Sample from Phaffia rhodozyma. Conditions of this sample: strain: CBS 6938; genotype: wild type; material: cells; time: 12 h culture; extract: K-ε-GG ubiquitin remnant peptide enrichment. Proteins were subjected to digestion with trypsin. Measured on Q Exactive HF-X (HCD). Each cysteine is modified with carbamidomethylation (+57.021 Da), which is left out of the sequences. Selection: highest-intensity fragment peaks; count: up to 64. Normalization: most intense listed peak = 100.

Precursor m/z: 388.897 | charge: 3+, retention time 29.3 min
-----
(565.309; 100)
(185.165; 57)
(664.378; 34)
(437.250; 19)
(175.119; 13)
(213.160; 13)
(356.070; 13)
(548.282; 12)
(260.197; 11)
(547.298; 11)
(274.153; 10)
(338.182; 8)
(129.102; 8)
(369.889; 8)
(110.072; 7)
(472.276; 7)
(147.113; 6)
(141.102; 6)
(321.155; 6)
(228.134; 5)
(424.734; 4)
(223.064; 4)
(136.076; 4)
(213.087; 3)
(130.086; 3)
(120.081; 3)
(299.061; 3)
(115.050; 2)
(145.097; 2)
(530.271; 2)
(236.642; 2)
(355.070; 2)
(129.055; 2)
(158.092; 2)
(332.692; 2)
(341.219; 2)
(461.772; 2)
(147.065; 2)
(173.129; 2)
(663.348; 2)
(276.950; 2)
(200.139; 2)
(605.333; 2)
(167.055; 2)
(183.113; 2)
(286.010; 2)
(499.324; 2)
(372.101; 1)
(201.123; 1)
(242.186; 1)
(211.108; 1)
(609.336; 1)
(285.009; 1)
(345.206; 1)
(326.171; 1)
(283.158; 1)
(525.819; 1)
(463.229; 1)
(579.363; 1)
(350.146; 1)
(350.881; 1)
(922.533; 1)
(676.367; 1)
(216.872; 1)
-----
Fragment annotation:
mz,ion
147.113,y1
260.197,y2
472.276,y4
236.642,y4 2+
609.336,y5
922.533,y8
461.772,y8 2+
129.102,y1-H2O
130.086,y1-NH3
242.186,y2-H2O
110.072,immonium H
Rank 1: K(+114.04)SILHPDLK, 0.90
Modifications: a diglycine remnant of ubiquitin on K1; Chemical formula: C52H89N15O15; Explained intensity: 11%; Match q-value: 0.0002